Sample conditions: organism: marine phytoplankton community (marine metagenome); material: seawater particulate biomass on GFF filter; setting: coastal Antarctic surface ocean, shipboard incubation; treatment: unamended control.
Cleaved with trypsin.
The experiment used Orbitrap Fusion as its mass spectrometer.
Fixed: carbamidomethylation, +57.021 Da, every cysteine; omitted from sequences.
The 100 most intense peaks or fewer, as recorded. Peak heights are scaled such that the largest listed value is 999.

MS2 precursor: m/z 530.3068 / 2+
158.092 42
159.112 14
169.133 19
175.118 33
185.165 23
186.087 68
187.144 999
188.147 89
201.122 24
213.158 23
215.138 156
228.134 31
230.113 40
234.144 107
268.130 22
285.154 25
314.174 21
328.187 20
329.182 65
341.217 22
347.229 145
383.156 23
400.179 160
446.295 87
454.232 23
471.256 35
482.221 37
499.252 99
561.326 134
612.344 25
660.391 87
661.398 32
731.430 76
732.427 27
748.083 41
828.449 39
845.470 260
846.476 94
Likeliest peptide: TLNAVDVLSK
Probability correct: 0.99
Runners-up: none found
Elemental formula: C46H82N12O16
Calculated mass: 1058.5972 Da
Precursor mass error: +1.8 ppm
Backbone bonds with an ion: 7 of 9
Order taken from the database: T1-L2, S9-K10
Annotation:
234.144	y2 +SK
347.229	y3 +L
446.295	y4 +V
561.326	y5 +D
660.391	y6 +V
731.430	y7 +A
845.470	y8 +N
215.138	b2 +TL
329.182	b3 +N
828.449	y8-NH3
187.144	a2
158.092	internal-NA-CO
185.165	internal-VL-CO
186.087	internal-NA
201.122	internal-LS
213.158	internal-VL
228.134	internal-LN
285.154	internal-NAV
328.187	internal-DVL
400.179	internal-NAVD
188.147	a2 13C
661.398	y6 13C
732.427	y7 13C
846.476	y8 13C